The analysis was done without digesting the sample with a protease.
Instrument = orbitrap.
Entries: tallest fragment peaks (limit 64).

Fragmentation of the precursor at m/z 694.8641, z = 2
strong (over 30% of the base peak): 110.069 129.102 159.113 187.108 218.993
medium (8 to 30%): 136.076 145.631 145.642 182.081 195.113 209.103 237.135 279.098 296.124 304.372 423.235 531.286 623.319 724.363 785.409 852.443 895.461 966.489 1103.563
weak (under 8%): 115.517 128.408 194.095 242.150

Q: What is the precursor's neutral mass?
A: 1387.714 Da, the result of (m/z minus 1.00728) times 2.

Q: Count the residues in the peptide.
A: 12 residues long.

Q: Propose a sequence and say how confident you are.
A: SVVHAETKLQNY
How sure: 0.99

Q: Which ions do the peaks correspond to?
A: 182.081 (y1); 296.124 (y2); 966.489 (y8); 187.108 (b2); 423.235 (b4); 623.319 (b6); 724.363 (b7); 279.098 (y2-NH3); 159.113 (a2); 209.103 (internal HA); 237.135 (internal VH); 242.150 (internal LQ); 110.069 (imm H); 136.076 (imm Y)